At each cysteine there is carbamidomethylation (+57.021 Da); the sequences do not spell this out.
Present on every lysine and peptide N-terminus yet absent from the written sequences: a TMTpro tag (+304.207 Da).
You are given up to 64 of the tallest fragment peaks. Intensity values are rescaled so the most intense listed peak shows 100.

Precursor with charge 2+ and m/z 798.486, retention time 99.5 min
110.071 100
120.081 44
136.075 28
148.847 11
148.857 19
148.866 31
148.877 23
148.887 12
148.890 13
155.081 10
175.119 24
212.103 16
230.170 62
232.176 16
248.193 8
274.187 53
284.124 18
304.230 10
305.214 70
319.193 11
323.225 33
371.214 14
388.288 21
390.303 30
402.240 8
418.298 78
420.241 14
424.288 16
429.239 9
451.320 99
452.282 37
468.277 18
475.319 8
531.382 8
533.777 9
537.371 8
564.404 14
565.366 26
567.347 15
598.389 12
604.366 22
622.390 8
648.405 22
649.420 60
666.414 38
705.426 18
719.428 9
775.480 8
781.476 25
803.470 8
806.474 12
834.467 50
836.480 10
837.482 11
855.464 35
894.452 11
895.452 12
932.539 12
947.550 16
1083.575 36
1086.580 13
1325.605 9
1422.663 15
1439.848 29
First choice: LWTEIPTK 98%
PTMs: only the fixed ones; Chemical formula: C63[13C]14H124N12[15N]4O19; Calculated mass: 1594.9580 Da; Share of listed intensity explained: 28%; Backbone bonds with an ion: 5 of 7; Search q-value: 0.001; Observed mass: 1594.957 Da
Peak identities: 305.214 intact tag; 390.303 a1; 418.298 b1; 451.320 y1; 649.420 y3; 705.426 b3; 806.474 a4; 834.467 b4; 947.550 b5

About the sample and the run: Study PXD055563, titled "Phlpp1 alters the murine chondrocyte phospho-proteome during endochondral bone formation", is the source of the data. Taxonomy: Mus musculus. Conditions of this sample: material: chondrocytes; extract: total protein (unenriched); fraction: 05. Proteins were digested with trypsin. These spectra were measured on Orbitrap Fusion Lumos.